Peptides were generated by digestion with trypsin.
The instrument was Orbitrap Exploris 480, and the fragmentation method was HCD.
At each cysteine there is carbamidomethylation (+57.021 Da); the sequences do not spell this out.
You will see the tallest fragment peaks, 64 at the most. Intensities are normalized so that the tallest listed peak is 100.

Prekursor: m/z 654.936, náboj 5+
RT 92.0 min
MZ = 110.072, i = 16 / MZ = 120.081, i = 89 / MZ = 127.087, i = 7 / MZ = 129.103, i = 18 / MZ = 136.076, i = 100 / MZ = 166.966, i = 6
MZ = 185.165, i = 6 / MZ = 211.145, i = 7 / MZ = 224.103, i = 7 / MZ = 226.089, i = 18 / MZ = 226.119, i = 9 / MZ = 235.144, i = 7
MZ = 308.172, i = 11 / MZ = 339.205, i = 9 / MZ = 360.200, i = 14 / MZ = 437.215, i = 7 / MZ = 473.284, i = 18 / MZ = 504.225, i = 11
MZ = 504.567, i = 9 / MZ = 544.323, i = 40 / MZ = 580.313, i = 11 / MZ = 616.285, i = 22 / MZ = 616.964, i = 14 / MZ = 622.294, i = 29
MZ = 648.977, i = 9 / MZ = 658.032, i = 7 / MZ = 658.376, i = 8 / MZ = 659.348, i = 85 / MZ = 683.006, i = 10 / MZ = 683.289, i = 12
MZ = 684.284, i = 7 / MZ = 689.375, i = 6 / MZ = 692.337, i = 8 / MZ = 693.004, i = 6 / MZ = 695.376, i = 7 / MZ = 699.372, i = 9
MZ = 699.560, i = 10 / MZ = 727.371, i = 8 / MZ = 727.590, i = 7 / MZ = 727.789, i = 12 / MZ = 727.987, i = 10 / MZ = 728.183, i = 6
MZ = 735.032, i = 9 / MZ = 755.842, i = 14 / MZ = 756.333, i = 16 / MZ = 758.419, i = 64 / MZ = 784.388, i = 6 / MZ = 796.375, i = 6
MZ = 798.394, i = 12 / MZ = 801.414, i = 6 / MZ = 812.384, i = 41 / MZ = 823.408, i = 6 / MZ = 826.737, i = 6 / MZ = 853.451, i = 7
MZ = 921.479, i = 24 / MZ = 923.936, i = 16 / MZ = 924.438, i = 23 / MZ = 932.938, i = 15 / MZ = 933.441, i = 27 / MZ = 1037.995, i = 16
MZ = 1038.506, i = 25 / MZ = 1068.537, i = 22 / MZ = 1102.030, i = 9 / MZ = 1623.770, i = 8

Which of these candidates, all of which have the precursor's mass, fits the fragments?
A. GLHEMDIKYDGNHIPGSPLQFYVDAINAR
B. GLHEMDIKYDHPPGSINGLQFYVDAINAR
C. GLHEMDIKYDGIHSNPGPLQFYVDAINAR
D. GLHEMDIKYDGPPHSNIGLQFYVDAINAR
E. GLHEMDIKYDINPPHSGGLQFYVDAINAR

The answer is A.

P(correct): 90%
What each peak is: 110.07 [immonium H], 120.08 [immonium F], 136.08 [immonium Y], 211.15 [int IP], 308.17 [b3], 339.21 [int PLQ], 360.20 [y3], 437.22 [b4], 473.28 [y4], 504.23 [b13^3], 544.32 [y5], 580.31 [int PGSPLQ], 622.29 [b17^3], 659.35 [y6], 683.29 [b6], 692.34 [b19^3], 735.03 [b20^3], 755.84 [b13^2], 758.42 [y7], 796.38 [b7], 812.38 [b14^2], 921.48 [y8], 923.94 [b17-H2O^2], 924.44 [b17-NH3^2], 932.94 [b17^2], 933.44 [b25^3], 1038.00 [b19^2], 1068.54 [y9], 1102.03 [b20^2], 1623.77 [b14]